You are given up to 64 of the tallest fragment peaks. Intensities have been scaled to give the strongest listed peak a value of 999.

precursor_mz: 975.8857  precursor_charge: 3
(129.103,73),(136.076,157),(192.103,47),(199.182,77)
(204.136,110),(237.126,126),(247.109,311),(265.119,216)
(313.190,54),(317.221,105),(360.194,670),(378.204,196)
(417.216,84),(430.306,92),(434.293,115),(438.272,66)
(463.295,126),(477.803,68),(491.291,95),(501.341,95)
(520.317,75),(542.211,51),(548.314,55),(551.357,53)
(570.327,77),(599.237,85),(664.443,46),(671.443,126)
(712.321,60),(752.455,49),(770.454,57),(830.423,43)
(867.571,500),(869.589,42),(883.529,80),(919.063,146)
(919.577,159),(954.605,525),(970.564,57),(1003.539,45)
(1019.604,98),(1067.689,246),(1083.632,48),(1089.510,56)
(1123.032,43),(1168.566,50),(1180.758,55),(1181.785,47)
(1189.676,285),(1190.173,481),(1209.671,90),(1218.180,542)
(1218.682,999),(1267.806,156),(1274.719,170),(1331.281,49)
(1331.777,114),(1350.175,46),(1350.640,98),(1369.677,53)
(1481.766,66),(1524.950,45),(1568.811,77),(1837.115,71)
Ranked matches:
* YTLLGPDEAEPSKGSISLLSPVGLALLGK	very high
Modifications: none; Formula: C133H221N31O42; Mass error: +8.3 ppm; Explained intensity: 84%; Backbone bonds with an ion: 17 of 28; Protein: Transcription elongation factor GreA (greA, A0A4P6HQN0); Residues: 103-131; Neutral mass: 2924.635 Da
Labelled peaks:
y1-18: 129.103
imm Y: 136.076
y2: 204.136
a2: 237.126
b2-18: 247.109
b2: 265.119
internal PSK: 313.190
y3: 317.221
b3-18: 360.194
b3: 378.204
y4: 430.306
y9(2+): 434.293
internal PVGLA: 438.272
a4: 463.295
y10(2+): 477.803
b4: 491.291
y5: 501.341
a5: 520.317
internal PDEAE: 542.211
b5: 548.314
internal PVGLAL: 551.357
internal PSKGSI: 570.327
y7: 671.443
y9: 867.571
y19(2+): 919.063
y10: 954.605
y11: 1067.689
y22(2+): 1083.632
b10: 1089.510
b11-18: 1168.566
y12: 1180.758
y24(2+): 1189.676
y24(2+)+i: 1190.173
y25-17(2+): 1209.671
y25(2+): 1218.180
y25(2+)+i: 1218.682
y13: 1267.806
y26(2+): 1274.719
y27(2+): 1331.281
y27(2+)+i: 1331.777
y16: 1524.950
y19: 1837.115

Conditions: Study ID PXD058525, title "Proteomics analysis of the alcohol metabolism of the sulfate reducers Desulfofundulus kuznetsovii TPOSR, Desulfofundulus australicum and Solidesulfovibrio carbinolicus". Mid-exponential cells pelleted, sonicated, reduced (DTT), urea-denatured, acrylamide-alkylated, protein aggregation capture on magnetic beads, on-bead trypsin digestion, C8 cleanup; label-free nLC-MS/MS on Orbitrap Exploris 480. Recorded for this sample: material: cells; genotype: wild type; treatment: electron donor: methanol; dose: 20 mM; medium: sulfate basal medium with cobalt and vitamin B12; time: mid-exponential phase. Digestion: trypsin. Fragmentation was carried out by HCD, with Orbitrap Exploris 480 as the instrument.